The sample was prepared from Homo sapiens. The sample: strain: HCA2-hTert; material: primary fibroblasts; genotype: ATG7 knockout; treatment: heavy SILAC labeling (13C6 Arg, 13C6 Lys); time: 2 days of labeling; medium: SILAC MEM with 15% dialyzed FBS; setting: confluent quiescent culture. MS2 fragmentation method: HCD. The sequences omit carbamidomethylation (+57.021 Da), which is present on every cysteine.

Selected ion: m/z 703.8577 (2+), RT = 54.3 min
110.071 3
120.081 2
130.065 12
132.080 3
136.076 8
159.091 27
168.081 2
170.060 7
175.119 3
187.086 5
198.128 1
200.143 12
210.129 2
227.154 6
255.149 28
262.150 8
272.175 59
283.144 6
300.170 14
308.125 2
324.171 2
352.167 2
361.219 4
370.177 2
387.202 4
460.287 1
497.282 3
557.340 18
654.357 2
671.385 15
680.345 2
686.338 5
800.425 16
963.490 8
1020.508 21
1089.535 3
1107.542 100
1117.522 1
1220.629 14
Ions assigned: 1107.542 y10 | 272.175 a2 | 159.091 imm. W | 1020.508 y9 | 557.340 y5 | 800.425 y7 | 671.385 y6 | 300.170 b2 | 1220.629 y11 | 136.076 imm. Y | 262.150 y2 | 963.490 y8 | 361.219 y3 | 387.202 b3 | 175.119 y1 | 1089.535 y10-H2O | 308.125 int. SGY | 654.357 y6-NH3 | 460.287 y4
Top candidate: WLSGYENPVVSR, 0.99
Modifications: none
Theoretical neutral mass: 1405.6990 Da
Precursor mass error: +1.3 ppm
Protein match: Prolyl 4-hydroxylase subunit alpha-1 (P4HA1, P13674)
Residues: 385-396
Neutral mass: 1405.701 Da
Order not fixed by the main ion series: none